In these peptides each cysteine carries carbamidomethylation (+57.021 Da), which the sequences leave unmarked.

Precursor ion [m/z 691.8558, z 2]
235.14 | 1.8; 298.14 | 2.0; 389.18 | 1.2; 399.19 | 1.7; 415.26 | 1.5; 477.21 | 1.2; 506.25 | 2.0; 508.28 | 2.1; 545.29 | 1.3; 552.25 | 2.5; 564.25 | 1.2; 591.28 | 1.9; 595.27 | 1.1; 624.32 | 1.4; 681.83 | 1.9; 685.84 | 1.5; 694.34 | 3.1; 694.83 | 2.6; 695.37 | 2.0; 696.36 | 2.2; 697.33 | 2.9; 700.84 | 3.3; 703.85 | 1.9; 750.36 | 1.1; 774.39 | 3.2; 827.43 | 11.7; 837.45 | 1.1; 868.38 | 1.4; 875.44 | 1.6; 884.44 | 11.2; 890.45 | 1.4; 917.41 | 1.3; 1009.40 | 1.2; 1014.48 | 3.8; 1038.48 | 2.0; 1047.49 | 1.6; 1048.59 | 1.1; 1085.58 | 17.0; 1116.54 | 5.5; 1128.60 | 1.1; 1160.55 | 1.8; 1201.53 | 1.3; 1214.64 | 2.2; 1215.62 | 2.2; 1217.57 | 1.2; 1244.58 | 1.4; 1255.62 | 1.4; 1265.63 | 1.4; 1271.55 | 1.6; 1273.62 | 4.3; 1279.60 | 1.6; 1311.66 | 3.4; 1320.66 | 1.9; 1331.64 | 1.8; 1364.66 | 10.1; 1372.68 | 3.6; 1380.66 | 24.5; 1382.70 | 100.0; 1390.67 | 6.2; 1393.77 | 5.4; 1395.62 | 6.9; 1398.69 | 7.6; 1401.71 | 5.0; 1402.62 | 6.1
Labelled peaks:
- b3, 298.14
- b5, 508.28
- y6, 774.39
- y7, 875.44
- y9, 1085.58
- y10, 1214.64
- y11, 1311.66
Top candidate: APEPLTTCIQPR (prob. 90%)
Modifications: only the fixed ones | Molecular formula: C59H99N17O19S | Calculated monoisotopic mass: 1381.7024 Da | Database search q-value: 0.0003 | Source protein: Ski oncogene (Ski, Q60698) | Organism: Mus musculus | Stretches of unproven order: P4-L5, T7-R12

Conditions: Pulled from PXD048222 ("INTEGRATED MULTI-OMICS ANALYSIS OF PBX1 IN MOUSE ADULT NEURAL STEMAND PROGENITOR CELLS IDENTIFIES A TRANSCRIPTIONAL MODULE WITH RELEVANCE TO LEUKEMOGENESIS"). Source species: Mus musculus. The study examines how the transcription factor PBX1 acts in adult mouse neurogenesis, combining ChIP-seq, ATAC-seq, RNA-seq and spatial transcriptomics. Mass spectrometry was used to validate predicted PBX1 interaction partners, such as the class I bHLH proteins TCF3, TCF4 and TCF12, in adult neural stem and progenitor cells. Digestion enzyme: trypsin. Spectra were acquired on timsTOF Pro 2. Multiply charged fragments may be listed at their singly charged m/z, since the data were charge-deconvoluted.